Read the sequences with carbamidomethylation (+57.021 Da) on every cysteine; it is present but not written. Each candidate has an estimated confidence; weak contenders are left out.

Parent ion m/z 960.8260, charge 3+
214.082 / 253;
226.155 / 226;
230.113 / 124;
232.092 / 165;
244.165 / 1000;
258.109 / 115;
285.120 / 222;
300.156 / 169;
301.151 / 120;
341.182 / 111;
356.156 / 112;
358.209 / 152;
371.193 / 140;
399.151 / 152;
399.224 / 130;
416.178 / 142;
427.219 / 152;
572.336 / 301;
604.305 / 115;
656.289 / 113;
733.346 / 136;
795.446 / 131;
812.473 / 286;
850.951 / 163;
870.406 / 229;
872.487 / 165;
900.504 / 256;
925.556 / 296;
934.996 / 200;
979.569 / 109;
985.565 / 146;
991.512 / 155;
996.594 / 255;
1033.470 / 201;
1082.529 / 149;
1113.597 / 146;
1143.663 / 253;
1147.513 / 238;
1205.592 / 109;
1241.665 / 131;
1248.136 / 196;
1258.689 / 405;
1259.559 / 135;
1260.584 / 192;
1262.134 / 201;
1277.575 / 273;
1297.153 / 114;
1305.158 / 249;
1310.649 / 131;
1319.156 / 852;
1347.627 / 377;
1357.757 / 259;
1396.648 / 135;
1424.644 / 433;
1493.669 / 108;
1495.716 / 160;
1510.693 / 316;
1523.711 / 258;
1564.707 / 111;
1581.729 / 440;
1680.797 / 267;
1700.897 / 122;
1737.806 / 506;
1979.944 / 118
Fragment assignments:
- 226.155: y2-H2O
- 244.165: y2
- 341.182: y3-NH3
- 358.209: y3
- 399.224: a4
- 427.219: b4
- 572.336: y10++
- 656.289: b6
- 795.446: y7-NH3
- 812.473: y7
- 925.556: y8
- 979.569: y9-NH3
- 996.594: y9
- 1143.663: y10
- 1205.592: b22++
- 1241.665: y11-NH3
- 1258.689: y11
- 1259.559: b12-H2O
- 1262.134: b23++
- 1277.575: b12
- 1310.649: b24-NH3++
- 1319.156: b24++
- 1357.757: y12
- 1396.648: a13
- 1424.644: b13
- 1495.716: a14
- 1523.711: b14
- 1737.806: b16
Best hit: (pyro)-QTLTNDYGRTGSFVVDFALGRQLNPK, 99%
Chemical formula: C128H198N36O40
Calculated monoisotopic mass: 2879.4566 Da
Explained intensity: 53%
Bond coverage: 13 of 25
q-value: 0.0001
Neutral mass: 2879.456 Da
Residues the ladder does not order: Q1-T4, N5-D6, Y7-S12, G20-Q22, P25-K26
Probable co-eluting peptide: SGSAADTQAIADIVAYSLNYHENQTNK (3+), giving b3 232.092, y5 604.305, y6 733.346, y7 870.406, y8 1033.470, y9 1147.513, y11 1347.627, y12 1510.693, y13 1581.729, y14 1680.797, y17 1979.944

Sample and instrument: Biological source: Drosophila melanogaster. Sample conditions: material: ovary; genotype: transgenic Zucchini-TurboID; treatment: bait: Zucchini-TurboID; extract: streptavidin-enriched biotinylated peptides. Protein cleavage by trypsin. The measurements used Orbitrap Eclipse as the mass spectrometer and HCD for fragmentation.